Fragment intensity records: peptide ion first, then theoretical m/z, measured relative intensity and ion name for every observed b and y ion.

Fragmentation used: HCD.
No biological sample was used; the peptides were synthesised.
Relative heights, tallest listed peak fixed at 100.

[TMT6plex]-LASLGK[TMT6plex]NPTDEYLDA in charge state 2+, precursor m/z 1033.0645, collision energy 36
1455.857 2 [b10]
1451.722 2 [y11]
1142.730 8 [b7]
1028.687 5 [b6]
988.541 21 [b14^2+]
931.027 8 [b13^2+]
923.399 2 [y8]
874.485 24 [b12^2+]
792.953 61 [b11^2+]
728.432 100 [b10^2+]
671.429 11 [b5]
670.919 11 [b9^2+]
620.395 4 [b8^2+]
614.407 12 [b4]
571.869 43 [b7^2+]
501.323 23 [b3]
414.291 25 [b2]
343.254 35 [b1]
318.166 1 [y3]
205.082 2 [y2]

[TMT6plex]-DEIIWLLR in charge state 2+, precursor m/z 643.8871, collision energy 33
999.571 61 [b6]
942.577 33 [y7]
886.487 78 [b5]
813.535 22 [y6]
700.408 89 [b4]
587.324 39 [b3]
474.240 33 [b2]
345.197 28 [b1]
288.203 11 [y2]
175.119 100 [y1]

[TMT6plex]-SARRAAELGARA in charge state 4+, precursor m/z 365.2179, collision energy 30
758.416 2 [y8]
687.378 4 [y7]
616.341 6 [y6]
606.854 3 [b10^2+]
571.336 7 [b9^2+]
487.299 30 [y5]
486.283 4 [b7^2+]
457.762 2 [y9^2+]
421.762 3 [b6^2+]
404.905 12 [b10^3+]
381.223 14 [y11^3+]
374.215 100 [y4]
362.219 4 [b8^3+]
357.544 2 [y10^3+]
324.524 38 [b7^3+]
317.193 12 [y3]
281.510 4 [b6^3+]
272.674 2 [b3^2+]
257.831 3 [b5^3+]
246.156 8 [y2]
244.153 2 [y5^2+]
234.152 11 [b4^3+]
187.611 2 [y4^2+]

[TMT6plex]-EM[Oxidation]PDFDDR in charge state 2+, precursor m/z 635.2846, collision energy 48
764.321 3 [y6]
667.268 1 [y5]
552.241 15 [y4]
506.248 3 [b2]
405.173 3 [y3]
359.213 44 [b1]
290.146 83 [y2]
175.119 100 [y1]

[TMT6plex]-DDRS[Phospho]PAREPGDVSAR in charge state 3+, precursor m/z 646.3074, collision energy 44
830.400 15 [y8]
739.349 13 [y13^2+]
701.358 53 [y7]
695.819 28 [b10^2+]
604.305 13 [y6]
577.799 27 [y11^2+]
547.283 13 [y5]
460.224 27 [b2]
432.257 83 [y4]
351.182 6 [y7^2+]
345.197 33 [b1]
333.188 8 [y3]
308.666 7 [b3^2+]
246.156 8 [y2]
175.119 100 [y1]

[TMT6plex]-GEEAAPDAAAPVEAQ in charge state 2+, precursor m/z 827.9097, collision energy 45
1112.542 4 [b10]
1041.505 10 [b9]
970.468 21 [b8]
899.431 57 [b7]
784.404 2 [b6]
687.351 100 [b5]
616.314 100 [b4]
545.277 73 [b3]
543.277 2 [y5]
446.225 1 [y4]
416.234 26 [b2]
287.192 8 [b1]
218.114 12 [y2]
147.076 40 [y1]

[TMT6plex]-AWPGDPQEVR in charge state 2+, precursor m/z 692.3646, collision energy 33
1209.610 1 [b9]
1110.542 2 [b8]
1083.522 3 [y9]
897.442 11 [y8]
756.388 56 [b5]
641.361 1 [b4]
628.341 100 [y5]
487.287 25 [b2]
403.230 1 [y3]
301.207 26 [b1]
274.187 15 [y2]
175.119 11 [y1]

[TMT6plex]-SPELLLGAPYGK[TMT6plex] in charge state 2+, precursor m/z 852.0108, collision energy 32
1386.819 24 [y11]
1327.746 2 [b11]
1289.767 2 [y10]
1270.724 3 [b10]
1160.724 8 [y9]
1047.640 15 [y8]
1010.608 37 [b8]
939.571 23 [b7]
934.556 34 [y7]
882.550 33 [b6]
821.472 63 [y6]
769.466 43 [b5]
764.450 19 [y5]
693.913 6 [y11^2+]
693.413 100 [y4]
656.382 31 [b4]
596.361 4 [y3]
543.298 23 [b3]
433.297 16 [y2]
376.276 10 [y1]
317.202 55 [b1]

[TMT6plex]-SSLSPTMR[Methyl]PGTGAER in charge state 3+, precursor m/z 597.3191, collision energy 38
933.491 11 [b7]
808.419 37 [b14^2+]
802.451 27 [b6]
743.898 17 [b13^2+]
737.378 16 [y14^2+]
708.379 17 [b12^2+]
693.862 8 [y13^2+]
687.342 100 [y7]
637.320 6 [y12^2+]
604.350 55 [b4]
593.803 10 [y11^2+]
590.289 14 [y6]
552.308 16 [b8^2+]
533.268 6 [y5]
517.318 24 [b3]
432.220 6 [y4]
429.233 3 [y8^2+]
404.234 15 [b2]
344.175 16 [y7^2+]
317.202 11 [b1]
304.162 2 [y2]
175.119 82 [y1]

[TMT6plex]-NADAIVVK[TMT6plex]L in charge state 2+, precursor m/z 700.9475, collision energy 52
813.467 2 [b6]
714.398 15 [b5]
687.497 2 [y4]
601.314 47 [b4]
588.428 4 [y3]
530.277 100 [b3]
489.360 8 [y2]
415.250 11 [b2]
344.213 31 [b1]

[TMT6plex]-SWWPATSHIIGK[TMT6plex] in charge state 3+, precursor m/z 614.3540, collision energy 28
1182.589 2 [b8]
1045.530 19 [b7]
958.498 6 [b6]
883.556 2 [y6]
857.451 5 [b5]
796.524 4 [y5]
733.393 3 [b11^2+]
704.882 19 [b10^2+]
689.361 16 [b3]
669.890 2 [y10^2+]
659.465 36 [y4]
648.340 64 [b9^2+]
591.798 70 [b8^2+]
576.851 5 [y9^2+]
546.381 100 [y3]
492.806 4 [y7^2+]
442.282 5 [y6^2+]
433.297 42 [y2]
398.766 14 [y5^2+]
376.276 5 [y1]

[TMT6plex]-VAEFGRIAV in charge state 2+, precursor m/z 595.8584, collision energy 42
889.509 2 [b6]
862.478 41 [y8]
791.441 9 [y7]
733.408 26 [b5]
676.387 31 [b4]
662.398 37 [y6]
537.319 7 [b8^2+]
529.318 100 [b3]
515.330 10 [y5]
501.800 7 [b7^2+]
445.258 73 [b6^2+]
400.276 38 [b2]
329.239 61 [b1]
302.207 2 [y3]
189.123 23 [y2]
118.086 13 [y1]